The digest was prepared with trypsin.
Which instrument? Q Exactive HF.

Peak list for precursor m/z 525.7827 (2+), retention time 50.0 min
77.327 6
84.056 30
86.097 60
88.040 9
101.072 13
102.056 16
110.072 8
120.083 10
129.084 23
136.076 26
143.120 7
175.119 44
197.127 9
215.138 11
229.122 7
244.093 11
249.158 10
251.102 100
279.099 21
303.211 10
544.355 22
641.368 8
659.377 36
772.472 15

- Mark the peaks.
  175.119 is y(1); 303.211 is y(2); 544.355 is y(4); 659.377 is y(5); 772.472 is y(6); 279.099 is b(2); 641.368 is y(5)-H2O; 88.040 is a(1); 251.102 is a(2); 244.093 is int(DQ); 86.097 is imm L/I; 101.072 is imm Q; 136.076 is imm Y

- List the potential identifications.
  DYIDQIKR
ID confidence: almost certain

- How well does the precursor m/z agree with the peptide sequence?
  Compared with the calculated m/z (525.7826), the error amounts to +0.3 ppm.

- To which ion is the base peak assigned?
  That peak, m/z 251.102, is a(2): the first 2 residues (DY), charge 1+, minus CO.

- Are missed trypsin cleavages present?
  1, on the C-terminal side of K7.